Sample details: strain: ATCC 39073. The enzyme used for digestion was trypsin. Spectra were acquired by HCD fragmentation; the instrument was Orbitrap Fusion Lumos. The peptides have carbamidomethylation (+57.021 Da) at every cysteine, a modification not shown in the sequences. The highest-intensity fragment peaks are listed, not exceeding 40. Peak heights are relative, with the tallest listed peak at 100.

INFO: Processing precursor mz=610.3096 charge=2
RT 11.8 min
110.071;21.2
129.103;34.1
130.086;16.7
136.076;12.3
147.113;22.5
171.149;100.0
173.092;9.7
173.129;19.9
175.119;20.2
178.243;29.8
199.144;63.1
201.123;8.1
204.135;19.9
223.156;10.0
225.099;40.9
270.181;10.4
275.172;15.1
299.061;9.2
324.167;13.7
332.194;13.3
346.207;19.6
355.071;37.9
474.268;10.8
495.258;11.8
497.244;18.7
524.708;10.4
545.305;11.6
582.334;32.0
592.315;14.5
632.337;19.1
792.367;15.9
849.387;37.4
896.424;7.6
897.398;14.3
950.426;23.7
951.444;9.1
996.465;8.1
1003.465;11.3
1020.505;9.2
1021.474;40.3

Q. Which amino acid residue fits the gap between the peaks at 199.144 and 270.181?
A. The gap is 71.037, which matches alanine (A), residue mass 71.037.

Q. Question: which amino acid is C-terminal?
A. Lysine, symbol K.

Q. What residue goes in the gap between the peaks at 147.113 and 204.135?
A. A residue mass of 57.021, that of glycine (G), matches the observed gap of 57.022.

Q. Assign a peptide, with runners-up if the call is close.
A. VVATGCSAQAAGK (prob. 99%)

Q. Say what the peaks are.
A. {"a(2)": 171.15, "b(2)": 199.14, "y(11)": 1021.47, "y(9)": 849.39, "y(1)-H2O": 129.10, "y(1)": 147.11, "y(2)": 204.14, "y(4)": 346.21, "y(7)": 632.34, "y(1)-NH3": 130.09, "y(8)": 792.37, "y(3)": 275.17, "y(6)": 545.31, "y(11)-H2O": 1003.47, "y(5)": 474.27, "b(3)": 270.18, "int AT": 173.09}

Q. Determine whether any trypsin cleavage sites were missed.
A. No missed cleavages.

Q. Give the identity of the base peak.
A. At m/z 171.149 the ion is a(2), which denotes the first 2 residues (VV), charge 1+, minus CO.

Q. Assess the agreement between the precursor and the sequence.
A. From the calculated m/z, 610.3086, an error of +1.6 ppm follows.